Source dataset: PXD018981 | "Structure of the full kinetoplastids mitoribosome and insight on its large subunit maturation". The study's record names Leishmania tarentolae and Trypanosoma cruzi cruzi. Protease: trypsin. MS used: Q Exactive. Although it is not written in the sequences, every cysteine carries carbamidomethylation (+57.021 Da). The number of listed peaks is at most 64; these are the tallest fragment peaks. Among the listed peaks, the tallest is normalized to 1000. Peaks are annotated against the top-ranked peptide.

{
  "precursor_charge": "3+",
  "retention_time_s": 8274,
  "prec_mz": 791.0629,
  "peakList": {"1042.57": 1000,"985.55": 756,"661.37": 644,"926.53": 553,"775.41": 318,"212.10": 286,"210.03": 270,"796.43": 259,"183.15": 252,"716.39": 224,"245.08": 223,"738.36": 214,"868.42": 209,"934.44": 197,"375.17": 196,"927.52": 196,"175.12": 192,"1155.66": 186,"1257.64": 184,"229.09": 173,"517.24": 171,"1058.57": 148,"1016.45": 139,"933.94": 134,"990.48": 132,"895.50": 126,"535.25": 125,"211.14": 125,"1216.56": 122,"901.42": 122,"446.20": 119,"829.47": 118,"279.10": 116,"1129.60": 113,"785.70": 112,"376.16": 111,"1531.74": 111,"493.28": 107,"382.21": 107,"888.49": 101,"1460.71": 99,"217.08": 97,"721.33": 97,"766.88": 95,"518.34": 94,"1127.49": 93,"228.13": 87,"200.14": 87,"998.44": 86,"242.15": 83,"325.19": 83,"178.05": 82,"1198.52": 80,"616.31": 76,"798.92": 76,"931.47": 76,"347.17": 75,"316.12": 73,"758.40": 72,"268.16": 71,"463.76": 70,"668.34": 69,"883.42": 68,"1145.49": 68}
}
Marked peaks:
  175.12 y1
  661.37 y5
  775.41 y6
  888.49 y7
  985.55 y8
  493.28 y8^2
  1042.57 y9
  1155.66 y10
  738.36 b7
  901.42 b8
  1016.45 b9
  1145.49 b10
  535.25 b6-NH3
  721.33 b7-NH3
  998.44 b9-H2O
  1127.49 b10-H2O
  1198.52 b11-H2O
  183.15 int PL-CO
  200.14 int LN-CO
  211.14 int PL
  212.10 int NP
  217.08 int DE-CO
  228.13 int LN
  242.15 int ALG
  245.08 int DE
  268.16 int LGP
  279.10 int YD
  316.12 int DEA
  325.19 int PLN
  382.21 int GPLN
ID: QPAPSAWYDEALGPLNPEFLR [99%]
Formula: C110H159N27O32; Precursor mass error: +1.0 ppm; Backbone bonds with an ion: 11 of 20; Precursor neutral mass: 2370.167 Da; Order taken from the database: Q1-W7, P17-L20